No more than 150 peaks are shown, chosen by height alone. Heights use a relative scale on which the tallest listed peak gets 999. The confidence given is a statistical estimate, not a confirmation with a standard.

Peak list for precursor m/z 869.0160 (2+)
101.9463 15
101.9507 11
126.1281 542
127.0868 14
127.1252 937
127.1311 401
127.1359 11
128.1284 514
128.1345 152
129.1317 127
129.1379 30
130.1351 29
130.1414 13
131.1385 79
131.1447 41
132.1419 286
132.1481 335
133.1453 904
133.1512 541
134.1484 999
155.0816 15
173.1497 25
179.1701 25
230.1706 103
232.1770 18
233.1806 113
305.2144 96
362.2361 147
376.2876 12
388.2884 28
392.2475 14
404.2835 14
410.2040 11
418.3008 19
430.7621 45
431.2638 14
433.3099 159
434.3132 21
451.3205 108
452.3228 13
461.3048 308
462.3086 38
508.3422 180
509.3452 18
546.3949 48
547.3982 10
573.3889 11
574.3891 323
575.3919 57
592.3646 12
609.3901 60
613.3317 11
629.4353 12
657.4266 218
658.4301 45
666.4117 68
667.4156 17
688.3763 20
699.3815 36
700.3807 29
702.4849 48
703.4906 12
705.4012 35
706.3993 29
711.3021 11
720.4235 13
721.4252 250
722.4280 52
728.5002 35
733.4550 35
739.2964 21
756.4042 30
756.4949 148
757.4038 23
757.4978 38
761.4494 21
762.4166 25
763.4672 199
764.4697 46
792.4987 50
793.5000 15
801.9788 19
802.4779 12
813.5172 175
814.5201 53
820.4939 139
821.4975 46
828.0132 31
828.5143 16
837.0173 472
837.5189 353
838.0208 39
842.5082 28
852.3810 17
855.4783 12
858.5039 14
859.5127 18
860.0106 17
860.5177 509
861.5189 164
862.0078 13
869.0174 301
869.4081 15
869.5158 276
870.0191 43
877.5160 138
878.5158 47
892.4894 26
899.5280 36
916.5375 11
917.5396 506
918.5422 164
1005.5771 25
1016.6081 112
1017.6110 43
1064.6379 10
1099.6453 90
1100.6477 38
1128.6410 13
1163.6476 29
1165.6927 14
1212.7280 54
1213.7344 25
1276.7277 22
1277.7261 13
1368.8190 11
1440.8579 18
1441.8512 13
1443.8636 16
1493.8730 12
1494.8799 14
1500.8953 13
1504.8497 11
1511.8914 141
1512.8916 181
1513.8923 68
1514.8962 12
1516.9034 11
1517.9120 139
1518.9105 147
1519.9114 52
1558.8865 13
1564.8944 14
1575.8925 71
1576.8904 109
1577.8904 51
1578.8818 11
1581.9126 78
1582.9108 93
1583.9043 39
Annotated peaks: 451.3205 is y1, 508.3422 is y2, 609.3901 is y3, 666.4117 is y4, 763.4672 is y5, 860.5177 is y6, 430.7621 is y6++, 917.5396 is y7, 1016.6081 is y8, 1163.6476 is y9, 1276.7277 is y10, 362.2361 is b1, 461.3048 is b2, 574.3891 is b3, 721.4252 is b4, 820.4939 is b5, 877.5160 is b6, 1128.6410 is b9, 592.3646 is y3-NH3, 842.5082 is y6-H2O, 899.5280 is y7-H2O, 1099.6453 is y9-CH4SO, 1212.7280 is y10-CH4SO, 657.4266 is b4-CH4SO, 756.4949 is b5-CH4SO, 813.5172 is b6-CH4SO, 859.5127 is b6-H2O, 1064.6379 is b9-CH4SO, 1165.6927 is b10-CH4SO, 433.3099 is a2, 546.3949 is a3, 792.4987 is a5, 1100.6477 is a9, 837.0173 is prec-CH4SO++, 869.0174 is prec++, 127.0868 is internal GP-CO, 155.0816 is internal GP, 410.2040 is internal PPGTG, 305.2144 is whole tag, 126.1281 is tag reporter, 127.1252 is tag reporter, 127.1311 is tag reporter, 127.1359 is tag reporter, 128.1284 is tag reporter, 128.1345 is tag reporter, 129.1317 is tag reporter, 129.1379 is tag reporter, 130.1351 is tag reporter, 130.1414 is tag reporter, 131.1385 is tag reporter, 131.1447 is tag reporter, 132.1419 is tag reporter, 132.1481 is tag reporter, 133.1453 is tag reporter, 133.1512 is tag reporter, 134.1484 is tag reporter, 431.2638 is y6++ isotope, 434.3132 is a2 isotope, 452.3228 is y1 isotope, 462.3086 is b2 isotope, 509.3452 is y2 isotope, 547.3982 is a3 isotope, 575.3919 is b3 isotope, 658.4301 is b4-CH4SO isotope, 667.4156 is y4 isotope, 722.4280 is b4 isotope, 757.4978 is b5-CH4SO isotope, 764.4697 is y5 isotope, 793.5000 is a5 isotope, 814.5201 is b6-CH4SO isotope, 821.4975 is b5 isotope, 837.5189 is prec-CH4SO++ isotope, 838.0208 is prec-CH4SO++ 2nd isotope, 861.5189 is y6 isotope, 869.5158 is prec++ isotope, 870.0191 is prec++ 2nd isotope, 878.5158 is b6 isotope, 918.5422 is y7 isotope, 1017.6110 is y8 isotope, 1213.7344 is y10-CH4SO isotope, 1277.7261 is y10 isotope
Peptide: (tmtpro)-GVLM(ox)VGPPGTGK(tmtpro)
Match confidence: 0.99
Lower-ranked matches: nothing close
Modifications: a TMTpro tag on the N-terminus, oxidation on M4 and a TMTpro tag on K12
Formula: C65[13C]14H135N15[15N]4O21S
Theoretical neutral mass: 1736.0152 Da
Mass error: +1.3 ppm
Bond coverage: 11 of 11
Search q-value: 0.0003
Residues whose order the peaks leave open: none

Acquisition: The sample material stems from Homo sapiens. Proteolytic enzyme: trypsin. The measurements used Q Exactive HF as the mass spectrometer and HCD for fragmentation.